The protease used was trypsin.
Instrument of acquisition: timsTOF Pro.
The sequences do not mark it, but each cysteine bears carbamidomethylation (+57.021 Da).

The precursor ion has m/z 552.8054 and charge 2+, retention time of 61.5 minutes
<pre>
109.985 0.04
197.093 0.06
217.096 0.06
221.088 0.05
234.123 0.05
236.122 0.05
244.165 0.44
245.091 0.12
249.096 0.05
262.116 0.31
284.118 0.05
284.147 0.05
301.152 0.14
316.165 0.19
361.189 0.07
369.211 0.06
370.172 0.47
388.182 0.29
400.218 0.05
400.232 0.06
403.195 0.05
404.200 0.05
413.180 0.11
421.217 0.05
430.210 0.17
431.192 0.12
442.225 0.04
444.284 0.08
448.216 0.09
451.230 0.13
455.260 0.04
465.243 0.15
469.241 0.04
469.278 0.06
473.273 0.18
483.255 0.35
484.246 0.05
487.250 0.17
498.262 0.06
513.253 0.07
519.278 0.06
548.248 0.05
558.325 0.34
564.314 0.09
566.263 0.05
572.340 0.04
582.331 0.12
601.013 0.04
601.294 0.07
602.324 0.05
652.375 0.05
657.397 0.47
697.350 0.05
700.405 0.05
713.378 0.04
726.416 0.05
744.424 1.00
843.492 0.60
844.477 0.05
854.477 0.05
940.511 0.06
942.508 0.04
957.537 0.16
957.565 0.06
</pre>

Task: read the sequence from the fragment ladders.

The precursor has m/z 552.8054 and charge 2+, which gives a neutral mass of 1103.596 Da.

y ladder, read from the C-terminal end, beginning with water plus a proton (19.018):
y2 244.165: +225.147 = maybe K + P; order not shown
y4 444.284: +200.119 = maybe L/I + S, or T + V; order not shown
y5 558.325: +114.041 = N
y6 657.397: +99.072 = V
y7 744.424: +87.027 = S
y8 843.492: +99.068 = V
y9 957.537: +114.045 = N
From the final y ion to the full peptide (MH+): 147.07 = F

The b ladder begins at 1.007 (a proton) and is read from the N-terminus:
b2 262.116: +261.109 = maybe F + N; order not shown
b3 361.189: +99.073 = V
b4 448.216: +87.027 = S

So far the sequence reads FNVSVN[200.119][225.147], with masses in place of the unread parts.

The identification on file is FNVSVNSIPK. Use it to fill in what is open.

SI accounts for the 200.119 gap (calc. 200.116).
PK accounts for the 225.147 gap (calc. 225.148).
The peptide's calculated mass is 1103.598 Da.

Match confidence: firm, 99%
Annotated peaks: 744.424 y7; 843.492 y8; 657.397 y6; 244.165 y2; 558.325 y5; 262.116 b2; 388.182 SVNS internal; 430.210 b4-H2O; 957.537 y9; 301.152 NVS internal; 431.192 b4-NH3; 245.091 b2-NH3; 448.216 b4; 444.284 y4; 361.189 b3; 940.511 y9-NH3; 400.218 NVSV internal; 234.123 a2; 726.416 y7-H2O